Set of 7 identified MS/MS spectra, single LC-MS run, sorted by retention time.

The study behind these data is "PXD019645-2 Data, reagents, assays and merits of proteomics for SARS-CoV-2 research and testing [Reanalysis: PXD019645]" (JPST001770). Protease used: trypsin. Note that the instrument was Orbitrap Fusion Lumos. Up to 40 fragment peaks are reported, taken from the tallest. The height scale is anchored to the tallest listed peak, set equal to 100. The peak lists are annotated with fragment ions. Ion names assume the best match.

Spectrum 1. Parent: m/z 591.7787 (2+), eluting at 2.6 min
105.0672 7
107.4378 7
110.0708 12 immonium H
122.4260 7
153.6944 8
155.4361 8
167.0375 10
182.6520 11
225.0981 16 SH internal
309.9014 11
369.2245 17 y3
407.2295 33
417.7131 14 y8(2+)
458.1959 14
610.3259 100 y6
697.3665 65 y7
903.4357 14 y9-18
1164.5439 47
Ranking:
1. SSSSHSPGSPPR (90%)
Share of listed intensity explained: 59%

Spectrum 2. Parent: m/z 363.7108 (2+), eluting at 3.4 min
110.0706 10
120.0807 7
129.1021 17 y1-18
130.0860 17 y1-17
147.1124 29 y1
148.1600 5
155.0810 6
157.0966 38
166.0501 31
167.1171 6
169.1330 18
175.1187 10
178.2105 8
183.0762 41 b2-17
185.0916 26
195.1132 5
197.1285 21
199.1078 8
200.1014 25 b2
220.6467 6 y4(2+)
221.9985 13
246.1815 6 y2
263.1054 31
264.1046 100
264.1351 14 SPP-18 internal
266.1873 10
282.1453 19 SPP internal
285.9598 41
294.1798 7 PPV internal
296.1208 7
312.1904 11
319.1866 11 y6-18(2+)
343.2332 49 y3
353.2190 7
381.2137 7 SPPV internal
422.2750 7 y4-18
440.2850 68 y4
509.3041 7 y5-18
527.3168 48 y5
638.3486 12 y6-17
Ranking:
1. AQSPPVK (99%)
Share of listed intensity explained: 48%

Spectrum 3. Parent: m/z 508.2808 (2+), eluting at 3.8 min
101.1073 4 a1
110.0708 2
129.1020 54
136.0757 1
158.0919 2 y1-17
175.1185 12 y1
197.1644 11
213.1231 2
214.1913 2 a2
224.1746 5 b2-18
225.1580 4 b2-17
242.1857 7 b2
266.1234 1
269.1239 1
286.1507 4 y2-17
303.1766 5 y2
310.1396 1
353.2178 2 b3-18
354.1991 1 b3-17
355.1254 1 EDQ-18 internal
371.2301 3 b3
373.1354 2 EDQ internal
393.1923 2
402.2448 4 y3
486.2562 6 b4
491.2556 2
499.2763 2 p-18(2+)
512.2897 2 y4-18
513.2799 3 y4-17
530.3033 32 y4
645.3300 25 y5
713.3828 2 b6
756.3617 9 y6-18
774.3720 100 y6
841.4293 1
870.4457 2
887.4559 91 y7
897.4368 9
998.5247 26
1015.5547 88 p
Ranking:
1. KLEDQVQR (99%)
Share of listed intensity explained: 78%

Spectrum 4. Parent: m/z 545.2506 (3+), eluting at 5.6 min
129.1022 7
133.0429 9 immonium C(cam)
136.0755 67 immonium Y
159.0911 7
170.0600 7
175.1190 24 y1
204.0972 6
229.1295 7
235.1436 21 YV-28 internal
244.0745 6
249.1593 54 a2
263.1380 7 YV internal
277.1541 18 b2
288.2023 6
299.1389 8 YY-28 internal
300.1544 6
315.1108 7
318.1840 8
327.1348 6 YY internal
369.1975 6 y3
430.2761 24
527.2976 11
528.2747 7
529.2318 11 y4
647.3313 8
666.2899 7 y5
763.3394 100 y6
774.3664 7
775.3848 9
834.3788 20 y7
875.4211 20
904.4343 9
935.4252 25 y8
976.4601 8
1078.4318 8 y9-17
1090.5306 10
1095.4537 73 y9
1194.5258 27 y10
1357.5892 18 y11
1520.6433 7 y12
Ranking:
1. LYYVC(+57.02)TAPHC(+57.02)GHR (99%)
Share of listed intensity explained: 74%

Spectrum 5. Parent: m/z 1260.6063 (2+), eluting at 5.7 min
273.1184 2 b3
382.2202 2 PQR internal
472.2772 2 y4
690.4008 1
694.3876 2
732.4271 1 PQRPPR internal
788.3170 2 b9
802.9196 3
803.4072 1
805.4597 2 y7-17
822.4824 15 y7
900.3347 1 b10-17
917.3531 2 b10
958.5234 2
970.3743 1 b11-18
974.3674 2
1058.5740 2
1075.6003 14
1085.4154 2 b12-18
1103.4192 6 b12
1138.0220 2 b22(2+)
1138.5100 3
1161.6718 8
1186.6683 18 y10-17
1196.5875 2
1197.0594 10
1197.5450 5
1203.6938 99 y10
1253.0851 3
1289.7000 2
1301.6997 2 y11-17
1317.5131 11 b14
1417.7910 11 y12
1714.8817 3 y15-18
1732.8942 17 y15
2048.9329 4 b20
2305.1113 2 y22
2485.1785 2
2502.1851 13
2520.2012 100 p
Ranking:
1. SQGAGSGQDEADVDPQRPPRPEVK (90%)
Share of listed intensity explained: 81%

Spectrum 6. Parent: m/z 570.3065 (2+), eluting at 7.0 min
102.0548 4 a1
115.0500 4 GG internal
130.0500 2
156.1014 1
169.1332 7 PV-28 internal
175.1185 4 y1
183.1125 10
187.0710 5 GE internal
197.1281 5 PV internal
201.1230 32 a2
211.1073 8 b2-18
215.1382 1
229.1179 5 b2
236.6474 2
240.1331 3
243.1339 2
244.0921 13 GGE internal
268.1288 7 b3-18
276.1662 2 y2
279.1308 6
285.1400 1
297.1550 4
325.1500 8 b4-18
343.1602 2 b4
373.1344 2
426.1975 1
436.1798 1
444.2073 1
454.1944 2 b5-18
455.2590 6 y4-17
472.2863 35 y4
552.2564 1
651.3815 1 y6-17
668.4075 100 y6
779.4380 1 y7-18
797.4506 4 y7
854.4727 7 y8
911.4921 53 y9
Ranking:
1. EVGGEPVPVTR (99%)
Share of listed intensity explained: 89%

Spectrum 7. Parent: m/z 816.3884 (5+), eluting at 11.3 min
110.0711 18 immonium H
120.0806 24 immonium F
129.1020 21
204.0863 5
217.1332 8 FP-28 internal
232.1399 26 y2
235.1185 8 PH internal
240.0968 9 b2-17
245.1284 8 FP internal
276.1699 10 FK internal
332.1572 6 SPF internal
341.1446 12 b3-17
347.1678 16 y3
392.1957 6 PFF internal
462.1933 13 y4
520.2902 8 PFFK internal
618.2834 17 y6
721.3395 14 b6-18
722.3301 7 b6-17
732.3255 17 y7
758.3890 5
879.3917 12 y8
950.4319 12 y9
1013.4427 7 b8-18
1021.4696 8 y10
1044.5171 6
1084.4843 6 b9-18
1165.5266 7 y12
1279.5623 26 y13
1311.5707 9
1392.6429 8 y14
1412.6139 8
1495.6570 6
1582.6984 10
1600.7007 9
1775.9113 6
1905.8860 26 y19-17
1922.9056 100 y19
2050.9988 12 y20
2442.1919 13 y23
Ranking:
1. QQTFPHYEASSATTSPFFKPPAQHLNGSAAFNGVDDGR (90%)
Share of listed intensity explained: 84%